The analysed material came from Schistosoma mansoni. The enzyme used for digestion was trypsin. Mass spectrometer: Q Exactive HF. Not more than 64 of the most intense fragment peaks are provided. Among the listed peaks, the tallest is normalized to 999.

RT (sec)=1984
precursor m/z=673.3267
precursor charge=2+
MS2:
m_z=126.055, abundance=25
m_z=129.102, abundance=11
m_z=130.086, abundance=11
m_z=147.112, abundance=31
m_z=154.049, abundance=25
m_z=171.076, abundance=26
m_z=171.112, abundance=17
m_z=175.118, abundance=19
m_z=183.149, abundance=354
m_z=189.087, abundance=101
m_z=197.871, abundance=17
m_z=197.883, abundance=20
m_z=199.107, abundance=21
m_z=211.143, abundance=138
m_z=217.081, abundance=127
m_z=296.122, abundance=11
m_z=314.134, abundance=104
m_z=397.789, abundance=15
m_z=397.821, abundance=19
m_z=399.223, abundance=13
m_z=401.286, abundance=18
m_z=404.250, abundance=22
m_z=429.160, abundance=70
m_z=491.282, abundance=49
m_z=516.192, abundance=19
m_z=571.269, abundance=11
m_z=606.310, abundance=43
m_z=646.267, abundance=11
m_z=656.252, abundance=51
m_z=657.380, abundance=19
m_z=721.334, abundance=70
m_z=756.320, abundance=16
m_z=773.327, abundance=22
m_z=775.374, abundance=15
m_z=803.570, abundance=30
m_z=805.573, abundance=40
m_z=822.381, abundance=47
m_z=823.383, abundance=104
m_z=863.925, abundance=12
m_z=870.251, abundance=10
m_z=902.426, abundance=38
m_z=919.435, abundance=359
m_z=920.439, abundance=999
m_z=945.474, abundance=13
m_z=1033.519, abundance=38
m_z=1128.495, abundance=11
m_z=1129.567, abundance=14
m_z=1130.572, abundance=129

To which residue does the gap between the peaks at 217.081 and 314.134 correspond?
The spacing comes out at 97.053. That corresponds to proline (P), residue mass 97.053.

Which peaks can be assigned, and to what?
147.112 -> y1; 404.250 -> y4; 491.282 -> y5; 606.310 -> y6; 721.334 -> y7; 822.381 -> y8; 919.435 -> y9; 1129.567 -> y11; 217.081 -> b2; 314.134 -> b3; 129.102 -> y1-H2O; 130.086 -> y1-NH3; 296.122 -> b3-H2O; 189.087 -> a2; 429.160 -> internal PTDD; 516.192 -> internal PTDDS

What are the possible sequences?
SEPLPTDDSSAVK
Reliability: confident

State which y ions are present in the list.
y1, y4, y5, y6, y7, y8, y9 and y11.

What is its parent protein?
Probable protein disulfide-isomerase ER-60 (P38658), residues 349 to 361 (not unique: other genes encoding it, 1).

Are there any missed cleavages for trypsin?
None were missed.